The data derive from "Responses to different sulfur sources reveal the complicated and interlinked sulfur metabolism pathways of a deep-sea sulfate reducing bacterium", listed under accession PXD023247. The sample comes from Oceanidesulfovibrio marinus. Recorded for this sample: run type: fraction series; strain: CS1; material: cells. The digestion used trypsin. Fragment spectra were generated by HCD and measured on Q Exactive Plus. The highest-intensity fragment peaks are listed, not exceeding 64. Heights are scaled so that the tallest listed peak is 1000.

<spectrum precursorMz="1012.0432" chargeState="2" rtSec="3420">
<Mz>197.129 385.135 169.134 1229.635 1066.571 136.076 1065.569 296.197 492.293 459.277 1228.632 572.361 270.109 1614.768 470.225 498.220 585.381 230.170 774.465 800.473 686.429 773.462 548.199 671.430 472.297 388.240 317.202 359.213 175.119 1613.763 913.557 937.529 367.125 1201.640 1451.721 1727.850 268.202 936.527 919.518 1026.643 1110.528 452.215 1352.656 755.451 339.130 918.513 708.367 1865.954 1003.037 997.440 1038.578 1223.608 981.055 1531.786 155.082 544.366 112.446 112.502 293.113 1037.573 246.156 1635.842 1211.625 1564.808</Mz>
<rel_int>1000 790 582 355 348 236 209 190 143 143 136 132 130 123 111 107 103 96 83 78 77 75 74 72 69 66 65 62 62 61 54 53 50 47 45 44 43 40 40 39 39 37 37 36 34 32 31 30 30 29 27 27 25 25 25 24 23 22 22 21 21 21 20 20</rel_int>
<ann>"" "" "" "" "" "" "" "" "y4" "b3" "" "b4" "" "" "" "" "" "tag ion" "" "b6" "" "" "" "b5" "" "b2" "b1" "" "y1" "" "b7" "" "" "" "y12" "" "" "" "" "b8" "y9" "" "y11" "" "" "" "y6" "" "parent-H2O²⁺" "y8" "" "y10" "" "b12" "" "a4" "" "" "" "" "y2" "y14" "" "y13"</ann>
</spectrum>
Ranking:
* (+229.16)-SAAIVELLC(+57.02)ETDFVAR 0.99
Modified residues: a TMT 6/10/11-plex tag on the N-terminus and carbamidomethylation on C9 | Theoretical neutral mass: 2022.0659 Da | Mass error: +3.0 ppm | Bond coverage: 12 of 15 | Species: Oceanidesulfovibrio marinus | Stretches of unproven order: C9-E10, T11-D12, F13-V14